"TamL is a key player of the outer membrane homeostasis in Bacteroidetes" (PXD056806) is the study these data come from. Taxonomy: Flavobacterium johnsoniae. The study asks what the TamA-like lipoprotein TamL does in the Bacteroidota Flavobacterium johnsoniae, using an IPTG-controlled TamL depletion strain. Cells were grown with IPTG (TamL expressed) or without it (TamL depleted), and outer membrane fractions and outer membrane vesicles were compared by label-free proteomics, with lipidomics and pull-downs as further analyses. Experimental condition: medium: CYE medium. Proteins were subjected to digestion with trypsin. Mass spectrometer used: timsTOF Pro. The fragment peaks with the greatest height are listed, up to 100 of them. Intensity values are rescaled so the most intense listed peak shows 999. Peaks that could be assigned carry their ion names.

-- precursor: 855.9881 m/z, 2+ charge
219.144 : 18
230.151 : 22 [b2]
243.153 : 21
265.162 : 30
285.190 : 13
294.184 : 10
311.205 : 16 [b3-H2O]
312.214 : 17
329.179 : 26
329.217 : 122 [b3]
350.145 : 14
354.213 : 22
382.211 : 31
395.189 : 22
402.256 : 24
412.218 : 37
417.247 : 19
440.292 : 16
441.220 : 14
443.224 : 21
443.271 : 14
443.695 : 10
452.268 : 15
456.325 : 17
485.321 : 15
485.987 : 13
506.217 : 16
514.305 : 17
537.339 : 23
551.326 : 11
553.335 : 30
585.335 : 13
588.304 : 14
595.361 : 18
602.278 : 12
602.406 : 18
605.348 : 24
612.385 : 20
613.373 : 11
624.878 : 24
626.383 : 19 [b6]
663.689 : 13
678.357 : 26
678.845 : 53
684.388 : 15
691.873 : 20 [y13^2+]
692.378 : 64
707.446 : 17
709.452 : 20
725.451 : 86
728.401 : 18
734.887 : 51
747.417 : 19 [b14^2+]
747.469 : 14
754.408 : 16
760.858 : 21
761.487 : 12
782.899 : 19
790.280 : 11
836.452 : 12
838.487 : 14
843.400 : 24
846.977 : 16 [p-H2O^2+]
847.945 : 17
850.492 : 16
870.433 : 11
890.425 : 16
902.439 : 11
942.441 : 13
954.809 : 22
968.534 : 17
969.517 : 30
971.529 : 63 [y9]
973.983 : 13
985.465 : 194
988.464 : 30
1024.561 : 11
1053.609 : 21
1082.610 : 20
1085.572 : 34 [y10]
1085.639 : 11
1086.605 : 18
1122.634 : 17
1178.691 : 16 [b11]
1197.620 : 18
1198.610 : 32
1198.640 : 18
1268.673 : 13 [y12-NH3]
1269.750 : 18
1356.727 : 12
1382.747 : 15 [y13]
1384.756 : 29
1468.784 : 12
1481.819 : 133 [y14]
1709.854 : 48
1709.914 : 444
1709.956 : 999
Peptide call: TKVPSLNPDLLTVDAK (confidence 90%)
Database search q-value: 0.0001
Protein match: AsmA protein (SAMN05444388_101386, A0A1M5GF48)
Residues: 351-366
Organism: Flavobacterium johnsoniae
Order not fixed by the main ion series: T1-K2, P4-L6, P8-L11, T12-D14, A15-K16
Probably mixed in: IQISALVPYHFHER [z=2] - 441.220 y3; 725.451 b7; 985.465 y7; 1122.634 b10